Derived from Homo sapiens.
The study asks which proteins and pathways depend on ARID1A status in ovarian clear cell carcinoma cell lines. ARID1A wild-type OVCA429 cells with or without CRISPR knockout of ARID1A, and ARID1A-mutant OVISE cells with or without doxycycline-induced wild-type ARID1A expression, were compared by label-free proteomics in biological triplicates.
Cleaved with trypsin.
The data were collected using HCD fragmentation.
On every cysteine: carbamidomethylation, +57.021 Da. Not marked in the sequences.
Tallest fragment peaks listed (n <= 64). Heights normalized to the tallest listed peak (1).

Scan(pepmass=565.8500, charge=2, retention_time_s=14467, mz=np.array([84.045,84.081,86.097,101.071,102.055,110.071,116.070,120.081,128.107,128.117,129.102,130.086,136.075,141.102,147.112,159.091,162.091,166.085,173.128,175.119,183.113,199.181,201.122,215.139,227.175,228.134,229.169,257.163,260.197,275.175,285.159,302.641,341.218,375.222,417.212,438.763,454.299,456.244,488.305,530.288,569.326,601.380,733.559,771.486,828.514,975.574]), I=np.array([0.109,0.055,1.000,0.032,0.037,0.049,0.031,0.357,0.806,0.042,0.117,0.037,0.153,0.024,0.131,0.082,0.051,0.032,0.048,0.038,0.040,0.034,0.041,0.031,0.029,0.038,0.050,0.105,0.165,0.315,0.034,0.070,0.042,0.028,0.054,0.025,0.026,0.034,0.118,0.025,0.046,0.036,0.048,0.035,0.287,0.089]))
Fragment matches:
mz,ion
86.097,imm. L/I
128.107,a1
120.081,imm. F
275.175,a2
828.514,y8
260.197,y2
147.112,y1
488.305,y4
129.102,y1-H2O
975.574,y9
84.081,imm. K-NH3
417.212,b4
341.218,internal-GGLI
228.134,internal-GGL
130.086,y1-NH3
601.380,y5
771.486,y7
285.159,b2-H2O
199.181,internal-LI-CO
227.175,internal-LI
375.222,y3
530.288,b5
Interpretation: (+42.01)-LFGGLILDIK
Reliability: probable
Modified residues: acetylation on the N-terminus
Precursor mass error: +9.5 ppm
Matched intensity: 75%
Neutral mass: 1129.685 Da
Residues whose order the peaks leave open: none